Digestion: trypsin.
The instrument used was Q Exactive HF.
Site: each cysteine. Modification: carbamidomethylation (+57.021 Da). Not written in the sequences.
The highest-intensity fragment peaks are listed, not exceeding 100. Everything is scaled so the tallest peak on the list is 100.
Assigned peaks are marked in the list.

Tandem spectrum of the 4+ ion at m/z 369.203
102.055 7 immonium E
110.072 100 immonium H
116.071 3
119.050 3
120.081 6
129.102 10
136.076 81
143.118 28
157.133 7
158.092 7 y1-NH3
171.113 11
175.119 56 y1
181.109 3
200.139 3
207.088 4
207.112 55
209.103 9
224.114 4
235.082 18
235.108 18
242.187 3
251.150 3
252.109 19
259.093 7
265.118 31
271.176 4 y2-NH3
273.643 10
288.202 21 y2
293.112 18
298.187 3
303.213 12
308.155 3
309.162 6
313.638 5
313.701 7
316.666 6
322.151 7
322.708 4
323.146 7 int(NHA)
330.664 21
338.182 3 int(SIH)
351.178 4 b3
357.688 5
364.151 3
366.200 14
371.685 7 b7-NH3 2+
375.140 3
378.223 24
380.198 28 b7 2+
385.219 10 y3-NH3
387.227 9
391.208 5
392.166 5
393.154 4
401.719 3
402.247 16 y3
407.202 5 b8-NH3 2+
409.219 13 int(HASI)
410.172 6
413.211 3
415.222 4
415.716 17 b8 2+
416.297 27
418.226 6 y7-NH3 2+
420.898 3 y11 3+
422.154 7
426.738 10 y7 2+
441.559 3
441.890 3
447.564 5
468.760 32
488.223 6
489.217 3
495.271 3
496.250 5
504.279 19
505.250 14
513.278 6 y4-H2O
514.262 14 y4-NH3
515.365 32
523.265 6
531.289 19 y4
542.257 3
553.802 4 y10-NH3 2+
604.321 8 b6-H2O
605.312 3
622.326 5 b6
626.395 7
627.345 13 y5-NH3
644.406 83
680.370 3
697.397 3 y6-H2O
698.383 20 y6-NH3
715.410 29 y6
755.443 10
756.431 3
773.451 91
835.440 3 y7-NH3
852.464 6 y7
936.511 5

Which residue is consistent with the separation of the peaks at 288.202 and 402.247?
Taking the difference yields 114.045, in agreement with asparagine (N), residue mass 114.043.

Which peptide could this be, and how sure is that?
1. VNHASIHALENLR | almost certain
Likely also present: VAYEEVLKR (3+), giving b2 171.113, y2 303.213, y3 416.297, y4 515.365, y5 644.406, y6 773.451, y7 936.511